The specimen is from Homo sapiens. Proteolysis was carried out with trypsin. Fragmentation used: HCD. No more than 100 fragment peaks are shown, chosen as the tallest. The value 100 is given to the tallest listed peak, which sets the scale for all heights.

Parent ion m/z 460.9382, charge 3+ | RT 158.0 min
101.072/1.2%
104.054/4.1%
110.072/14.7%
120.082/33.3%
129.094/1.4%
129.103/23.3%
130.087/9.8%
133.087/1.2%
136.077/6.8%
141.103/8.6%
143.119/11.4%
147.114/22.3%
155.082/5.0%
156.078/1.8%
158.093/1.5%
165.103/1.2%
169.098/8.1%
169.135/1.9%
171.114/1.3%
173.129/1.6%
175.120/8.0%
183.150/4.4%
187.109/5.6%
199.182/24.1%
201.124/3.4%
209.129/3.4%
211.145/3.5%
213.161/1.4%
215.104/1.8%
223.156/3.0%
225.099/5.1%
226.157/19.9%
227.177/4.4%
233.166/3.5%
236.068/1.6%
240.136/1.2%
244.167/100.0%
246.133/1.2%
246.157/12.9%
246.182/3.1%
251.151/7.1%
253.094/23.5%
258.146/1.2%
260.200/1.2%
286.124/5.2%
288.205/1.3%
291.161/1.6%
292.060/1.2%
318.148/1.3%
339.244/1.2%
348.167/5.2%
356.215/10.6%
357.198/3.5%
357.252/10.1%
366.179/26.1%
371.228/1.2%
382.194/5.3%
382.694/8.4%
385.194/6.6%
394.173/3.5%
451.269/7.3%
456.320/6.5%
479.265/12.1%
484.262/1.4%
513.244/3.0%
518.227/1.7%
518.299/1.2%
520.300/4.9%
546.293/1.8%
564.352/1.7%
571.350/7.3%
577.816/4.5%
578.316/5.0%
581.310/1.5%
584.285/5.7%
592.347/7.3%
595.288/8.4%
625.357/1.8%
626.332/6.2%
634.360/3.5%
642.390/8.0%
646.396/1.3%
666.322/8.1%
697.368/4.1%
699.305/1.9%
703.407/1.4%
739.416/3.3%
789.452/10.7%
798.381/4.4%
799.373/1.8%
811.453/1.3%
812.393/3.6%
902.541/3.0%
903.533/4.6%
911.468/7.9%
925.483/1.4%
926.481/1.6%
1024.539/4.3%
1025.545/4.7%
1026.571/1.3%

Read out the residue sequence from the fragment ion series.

The precursor sits at m/z 460.9382 with charge 3+, so the neutral mass is 1379.793 Da.

Start at 19.018 (water plus a proton) and follow the y series from the C-terminus:
y1 147.114: +128.096 = K
y2 244.167: +97.053 = P
y3 357.252: +113.085 = L/I
y4 456.320: +99.068 = V
y5 571.350: +115.030 = a gap consistent with D
y6 642.390: +71.040 = A
y7 789.452: +147.062 = F
y8 902.541: +113.089 = L/I
What remains between the final y ion and the whole peptide (MH+)? 478.26 = a gap (residues unknown)

b ions in order from the N-terminus, measured from a proton (1.007):
b2 227.177: +226.170 = a gap consistent with L/I + L/I
b4 479.265: +252.088 = a gap consistent with D + H
b5 592.347: +113.082 = L/I
b6 739.416: +147.069 = F
b(n) 925.483: +186.067 = a gap consistent with W, or A + D, or E + G

That gives <226.170><252.088>LFA<115.030>VLPK; these steps do not settle the rest. Read L as L or I.

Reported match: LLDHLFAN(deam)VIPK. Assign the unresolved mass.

- LL: calculated 226.168, observed 226.170
- DH: calculated 252.086, observed 252.088
- N(deam): calculated 115.027, observed 115.030
The peptide's calculated mass is 1379.781 Da.

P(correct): 0.99
Marked peaks:
y2 244.167
imm. F 120.082
internal LDH 366.179
a2 199.182
internal DH 253.094
y1-18 129.103
y1 147.114
y2-18 226.157
imm. H 110.072
b4 479.265
y7 789.452
y3 357.252
y1-17 130.087
y6 642.390
y5 571.350
a4 451.269
b5 592.347
internal HL 251.151
y4 456.320
internal N(deam)V-28 187.109
internal DH-28 225.099
y10^2+ isotope 578.316
y9^2+ 520.300
y10^2+ 577.816
b2 227.177
internal IP-28 183.150
y11^2+ 634.360
internal IP 211.145
b6 739.416
internal HL-28 223.156
y8 902.541
internal N(deam)V 215.104
y6-17 625.357
a5 564.352
b8 isotope 926.481
b8 925.483
internal VI 213.161
b4^2+ 240.136